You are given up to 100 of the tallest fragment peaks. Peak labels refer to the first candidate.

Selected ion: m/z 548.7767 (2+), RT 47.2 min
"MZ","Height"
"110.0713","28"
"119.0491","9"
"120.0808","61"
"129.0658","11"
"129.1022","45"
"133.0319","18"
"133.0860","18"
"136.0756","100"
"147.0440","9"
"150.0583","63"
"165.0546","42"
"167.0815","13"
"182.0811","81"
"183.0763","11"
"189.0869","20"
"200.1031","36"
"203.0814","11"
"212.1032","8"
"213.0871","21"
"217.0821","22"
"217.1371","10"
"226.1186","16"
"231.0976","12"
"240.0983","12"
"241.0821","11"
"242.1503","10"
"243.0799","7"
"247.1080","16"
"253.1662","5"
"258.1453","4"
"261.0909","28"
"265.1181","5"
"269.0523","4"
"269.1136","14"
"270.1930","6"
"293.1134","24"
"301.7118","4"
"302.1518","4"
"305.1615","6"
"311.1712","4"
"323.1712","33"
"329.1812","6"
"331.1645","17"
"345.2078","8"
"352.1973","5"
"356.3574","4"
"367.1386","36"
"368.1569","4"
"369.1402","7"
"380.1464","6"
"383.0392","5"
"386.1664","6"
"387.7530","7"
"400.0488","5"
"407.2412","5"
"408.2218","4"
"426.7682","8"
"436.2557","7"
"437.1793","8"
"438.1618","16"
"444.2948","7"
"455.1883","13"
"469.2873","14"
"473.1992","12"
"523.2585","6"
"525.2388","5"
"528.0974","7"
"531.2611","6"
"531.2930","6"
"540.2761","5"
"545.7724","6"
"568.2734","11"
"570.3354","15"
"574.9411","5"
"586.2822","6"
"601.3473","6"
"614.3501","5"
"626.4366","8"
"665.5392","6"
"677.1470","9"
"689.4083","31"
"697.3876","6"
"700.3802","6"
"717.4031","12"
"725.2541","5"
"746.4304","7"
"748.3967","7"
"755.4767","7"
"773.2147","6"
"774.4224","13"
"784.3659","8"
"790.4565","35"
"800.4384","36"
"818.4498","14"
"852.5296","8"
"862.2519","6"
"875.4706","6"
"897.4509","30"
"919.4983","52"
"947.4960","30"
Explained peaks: 150.0583 -> y1; 380.1464 -> y3; 784.3659 -> y6; 897.4509 -> y7; 200.1031 -> b2; 469.2873 -> b4; 570.3354 -> b5; 717.4031 -> b6; 818.4498 -> b7; 947.4960 -> b8; 261.0909 -> y2-H2O; 183.0763 -> b2-NH3; 700.3802 -> b6-NH3; 800.4384 -> b7-H2O; 689.4083 -> a6; 790.4565 -> a7; 919.4983 -> a8; 120.0808 -> imm F
Candidates, best first:
- AQIRTFTEM: 0.99
Elemental formula: C47H77N13O15S; Mass error: +0.5 ppm; Explained intensity: 32%; Neutral mass: 1095.539 Da; Order not fixed by the main ion series: A1-Q2

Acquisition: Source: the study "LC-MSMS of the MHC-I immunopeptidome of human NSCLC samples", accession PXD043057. The sample was taken from Homo sapiens. Experimental condition: material: lung tumor tissue; clinical group: non-small cell lung carcinoma; extract: MHC class I immunoprecipitation (W6/32), eluted peptides. Take into account that no protease digestion was applied to these peptides. The instrument used was orbitrap.